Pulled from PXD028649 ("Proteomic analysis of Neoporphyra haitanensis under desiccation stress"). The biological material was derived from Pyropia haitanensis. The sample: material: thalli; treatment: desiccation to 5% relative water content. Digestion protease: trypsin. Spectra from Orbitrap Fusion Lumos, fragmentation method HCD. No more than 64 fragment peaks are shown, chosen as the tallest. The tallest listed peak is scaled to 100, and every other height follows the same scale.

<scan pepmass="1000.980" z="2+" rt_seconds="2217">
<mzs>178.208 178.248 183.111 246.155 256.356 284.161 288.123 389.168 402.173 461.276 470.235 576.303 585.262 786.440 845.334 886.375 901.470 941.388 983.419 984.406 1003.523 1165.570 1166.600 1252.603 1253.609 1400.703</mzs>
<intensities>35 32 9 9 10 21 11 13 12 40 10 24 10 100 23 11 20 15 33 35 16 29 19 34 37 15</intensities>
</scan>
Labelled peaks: b2-18 at 183.111; b3-18 at 284.161; int TAD at 288.123; int TTAD at 389.168; y5 at 461.276; b5-18 at 470.235; y6 at 576.303; b6-17 at 585.262; y8 at 786.440; y9 at 901.470; y11 at 1165.570; y12 at 1252.603; y12+i at 1253.609
First choice: VTTADNFSYTDPIDGSVAK
Estimated confidence: 0.90
Close rivals: none
Modified residues: none | Chemical formula: C87H133N21O33 | Calculated monoisotopic mass: 1999.9375 Da | Matched intensity: 57% | Protein match: Uncharacterized protein (I4F81_012622, A0ACC3CJL4) | Location: 492-510 | Residues whose order the peaks leave open: V1-F7, Y9-T10, P12-I13, G15-K19